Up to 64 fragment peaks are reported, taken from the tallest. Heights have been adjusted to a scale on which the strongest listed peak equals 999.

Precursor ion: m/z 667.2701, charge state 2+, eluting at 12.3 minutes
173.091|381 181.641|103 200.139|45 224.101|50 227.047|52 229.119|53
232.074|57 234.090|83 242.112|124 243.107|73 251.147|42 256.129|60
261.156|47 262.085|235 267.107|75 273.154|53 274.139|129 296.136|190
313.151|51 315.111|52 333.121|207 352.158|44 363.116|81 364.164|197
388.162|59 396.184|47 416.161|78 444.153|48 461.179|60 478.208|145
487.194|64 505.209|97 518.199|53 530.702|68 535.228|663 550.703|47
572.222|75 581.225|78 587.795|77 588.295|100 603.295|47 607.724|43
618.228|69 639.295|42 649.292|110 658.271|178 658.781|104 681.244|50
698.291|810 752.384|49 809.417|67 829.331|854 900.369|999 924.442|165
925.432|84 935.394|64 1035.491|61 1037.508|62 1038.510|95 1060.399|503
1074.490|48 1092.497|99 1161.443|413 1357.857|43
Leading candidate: TATC[Carbamidomethyl]AMYGNC[Carbamidomethyl]GK, probability 0.99
Modified residues: carbamidomethylation on C4 and carbamidomethylation on C10
Calculated mass: 1332.5261 Da
Error: -0.3 ppm
Intensity explained: 69%
Bond coverage: 8 of 11
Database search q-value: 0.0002
Protein: NPC intracellular sterol transporter 1-related protein 1 (NCR1, Q12200)
Organism: Saccharomyces cerevisiae
Observed mass: 1332.526 Da
Identified fragments: y3 (364.16), y4 (478.21), y5 (535.23), y6 (698.29), y7 (829.33), y8 (900.37), y9 (1060.40), y9^2 (530.70), y10 (1161.44), y10^2 (581.23), b2 (173.09), b3 (274.14), b5 (505.21), y4-NH3 (461.18), y5-NH3 (518.20), y10-H2O^2 (572.22), b3-H2O (256.13), b4-H2O (416.16), b5-H2O (487.19), int C[Carbamidomethyl]A (232.07), int TC[Carbamidomethyl]-CO (234.09), int TC[Carbamidomethyl] (262.09), int ATC[Carbamidomethyl]-H2O (315.11), int ATC[Carbamidomethyl] (333.12), int C[Carbamidomethyl]AM (363.12)

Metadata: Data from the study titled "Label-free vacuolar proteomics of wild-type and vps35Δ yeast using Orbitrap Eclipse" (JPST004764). Sampled organism(s): Saccharomyces cerevisiae. Protease: trypsin. Spectra were recorded on Orbitrap Eclipse using HCD fragmentation.